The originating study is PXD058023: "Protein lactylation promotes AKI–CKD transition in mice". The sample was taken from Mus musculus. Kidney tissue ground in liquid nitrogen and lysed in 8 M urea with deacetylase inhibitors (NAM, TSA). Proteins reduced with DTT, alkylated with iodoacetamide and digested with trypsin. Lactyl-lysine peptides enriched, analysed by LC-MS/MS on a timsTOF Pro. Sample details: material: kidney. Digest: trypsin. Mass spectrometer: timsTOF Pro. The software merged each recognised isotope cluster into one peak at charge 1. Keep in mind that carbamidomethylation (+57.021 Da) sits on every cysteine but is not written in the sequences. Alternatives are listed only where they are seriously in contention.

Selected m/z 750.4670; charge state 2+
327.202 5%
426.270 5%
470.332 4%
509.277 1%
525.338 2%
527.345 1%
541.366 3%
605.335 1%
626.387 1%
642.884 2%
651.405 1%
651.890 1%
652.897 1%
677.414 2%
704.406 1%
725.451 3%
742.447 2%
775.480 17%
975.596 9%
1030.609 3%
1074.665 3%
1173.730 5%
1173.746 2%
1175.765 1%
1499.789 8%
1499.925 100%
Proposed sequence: VVQVVK[+72.0211]PHAPLIK (0.90)
Formula: C71H122N18O17 | Bond coverage: 8 of 12 | Observed mass: 1498.919 Da | Stretches of unproven order: P7-H8, P10-I12
Fragment annotation: 327.202 b3; 426.270 b4; 470.332 y4; 525.338 b5; 541.366 y5; 642.884 y11-NH3^2; 651.405 y11^2; 677.414 b12^2; 725.451 b6; 775.480 y7; 975.596 y8; 1030.609 b9; 1074.665 y9; 1173.730 y10; 1499.925 p